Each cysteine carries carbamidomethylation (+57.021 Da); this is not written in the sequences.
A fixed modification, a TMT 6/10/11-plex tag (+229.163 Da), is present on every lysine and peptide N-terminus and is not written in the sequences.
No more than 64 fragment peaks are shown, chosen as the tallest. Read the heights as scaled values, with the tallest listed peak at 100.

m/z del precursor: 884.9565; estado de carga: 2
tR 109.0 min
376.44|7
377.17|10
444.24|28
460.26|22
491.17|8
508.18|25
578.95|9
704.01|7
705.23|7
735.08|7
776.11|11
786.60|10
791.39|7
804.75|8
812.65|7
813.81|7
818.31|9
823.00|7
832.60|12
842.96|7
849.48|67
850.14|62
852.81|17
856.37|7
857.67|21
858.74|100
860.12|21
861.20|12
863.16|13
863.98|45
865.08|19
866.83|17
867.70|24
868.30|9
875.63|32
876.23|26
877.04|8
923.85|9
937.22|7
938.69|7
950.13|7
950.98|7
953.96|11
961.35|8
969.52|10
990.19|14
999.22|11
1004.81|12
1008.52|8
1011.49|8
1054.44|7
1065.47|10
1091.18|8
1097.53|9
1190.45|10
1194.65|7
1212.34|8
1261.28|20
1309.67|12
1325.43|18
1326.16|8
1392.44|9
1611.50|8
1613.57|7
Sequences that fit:
#1 VDLFNFQTDVEGR	high, 90%
Calculated monoisotopic mass: 1767.8995 Da; Intensity explained: 14%; Cleavages seen: 5 of 12; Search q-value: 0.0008; Protein: F-box/LRR-repeat protein 2 (Fbxl2, Q8BH16); Residues: 55-67; Observed mass: 1767.898 Da; Order not fixed by the main ion series: V1-D2, F6-D9, V10-R13
Peak assignments: 460.26 -> y4; 1065.47 -> y9; 1212.34 -> y10; 1325.43 -> y11; 444.24 -> b2; 818.31 -> b5; 1309.67 -> b9; 875.63 -> parent-H2O(2+)

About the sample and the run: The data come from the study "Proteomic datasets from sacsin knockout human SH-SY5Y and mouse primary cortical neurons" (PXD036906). The sample was taken from Mus musculus. For digestion, trypsin was used. Peptide fragmentation: CID. Fragment tolerance: 0.5 m/z.